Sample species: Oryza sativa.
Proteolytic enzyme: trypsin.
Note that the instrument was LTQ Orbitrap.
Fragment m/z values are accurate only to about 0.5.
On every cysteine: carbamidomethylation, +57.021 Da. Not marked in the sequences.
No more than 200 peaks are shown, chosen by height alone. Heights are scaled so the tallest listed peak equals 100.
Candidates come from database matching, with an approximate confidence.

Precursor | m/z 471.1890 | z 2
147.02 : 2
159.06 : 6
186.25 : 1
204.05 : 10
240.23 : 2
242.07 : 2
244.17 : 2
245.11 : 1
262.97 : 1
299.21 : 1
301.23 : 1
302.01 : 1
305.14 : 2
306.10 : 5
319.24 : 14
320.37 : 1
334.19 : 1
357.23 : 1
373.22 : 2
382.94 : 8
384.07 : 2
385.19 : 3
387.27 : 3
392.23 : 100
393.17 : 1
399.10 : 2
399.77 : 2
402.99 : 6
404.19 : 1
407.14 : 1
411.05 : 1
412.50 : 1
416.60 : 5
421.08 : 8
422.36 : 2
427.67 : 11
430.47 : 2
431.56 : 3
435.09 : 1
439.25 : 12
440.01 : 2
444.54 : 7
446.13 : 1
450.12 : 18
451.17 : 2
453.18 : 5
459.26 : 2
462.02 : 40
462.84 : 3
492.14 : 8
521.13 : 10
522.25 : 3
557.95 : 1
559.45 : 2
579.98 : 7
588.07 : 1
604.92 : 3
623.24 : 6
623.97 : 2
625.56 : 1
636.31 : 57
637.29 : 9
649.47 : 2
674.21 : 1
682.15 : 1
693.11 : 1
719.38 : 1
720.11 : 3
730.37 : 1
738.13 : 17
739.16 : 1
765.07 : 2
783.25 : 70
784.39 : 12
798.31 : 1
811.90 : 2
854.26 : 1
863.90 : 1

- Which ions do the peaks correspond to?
  * 204.05 = y(2)
* 319.24 = y(3)
* 450.12 = y(4)
* 521.13 = y(5)
* 636.31 = y(6)
* 783.25 = y(7)
* 392.23 = y(7)^2+
* 427.67 = y(8)^2+
* 159.06 = b(2)
* 306.10 = b(3)
* 421.08 = b(4)
* 492.14 = b(5)
* 623.24 = b(6)
* 738.13 = b(7)
* 720.11 = b(7)-18
* 462.02 = prec-18^2+
* 451.17 = y(4) isotope
* 522.25 = y(5) isotope
* 637.29 = y(6) isotope
* 739.16 = b(7) isotope
* 784.39 = y(7) isotope

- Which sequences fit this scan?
  SAM[Oxidation]DAMDGK, very strong, 99%

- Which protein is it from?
  Os01g0916600 protein (Os01g0916600, A0A0P0VC83), residues 93 to 101.

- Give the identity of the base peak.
  Ion y(7)^2+ is the peak at m/z 392.23: the last 7 residues (MDAMDGK), charge 2+.